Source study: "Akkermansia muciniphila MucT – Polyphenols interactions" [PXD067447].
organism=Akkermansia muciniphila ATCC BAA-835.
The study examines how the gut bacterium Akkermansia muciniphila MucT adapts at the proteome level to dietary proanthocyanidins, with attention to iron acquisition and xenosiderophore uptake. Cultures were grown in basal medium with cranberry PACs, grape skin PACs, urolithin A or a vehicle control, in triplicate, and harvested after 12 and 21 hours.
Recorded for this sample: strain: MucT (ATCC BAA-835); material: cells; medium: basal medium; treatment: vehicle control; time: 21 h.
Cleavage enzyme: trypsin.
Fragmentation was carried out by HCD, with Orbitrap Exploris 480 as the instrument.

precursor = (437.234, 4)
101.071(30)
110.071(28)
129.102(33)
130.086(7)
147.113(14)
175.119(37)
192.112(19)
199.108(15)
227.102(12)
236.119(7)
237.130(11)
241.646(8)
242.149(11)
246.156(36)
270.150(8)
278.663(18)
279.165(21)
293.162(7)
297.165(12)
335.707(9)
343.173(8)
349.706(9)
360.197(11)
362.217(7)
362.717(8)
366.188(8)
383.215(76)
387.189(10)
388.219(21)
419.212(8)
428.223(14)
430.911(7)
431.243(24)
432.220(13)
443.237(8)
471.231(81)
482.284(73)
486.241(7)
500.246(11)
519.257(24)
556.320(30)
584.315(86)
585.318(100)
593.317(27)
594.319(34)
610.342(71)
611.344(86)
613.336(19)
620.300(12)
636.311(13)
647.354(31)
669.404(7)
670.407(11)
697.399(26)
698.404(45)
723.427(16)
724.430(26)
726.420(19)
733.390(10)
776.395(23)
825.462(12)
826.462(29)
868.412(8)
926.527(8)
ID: QQREETLKLTSGEAR - confident
Molecular formula: C71H124N24O27
Monoisotopic mass: 1744.9068 Da
Explained intensity: 15%
Protein: ATP:guanido phosphotransferase (Amuc_0058, B2ULB5)
Species: Akkermansia muciniphila
Stretches of unproven order: Q1-L7, G12-E13
Peak labels: 101.071 (a1) | 175.119 (y1) | 246.156 (y2) | 431.243 (y8²⁺) | 432.220 (y4) | 519.257 (y5) | 594.319 (y11-NH3²⁺) | 620.300 (y6) | 733.390 (y7) | 868.412 (b7-NH3)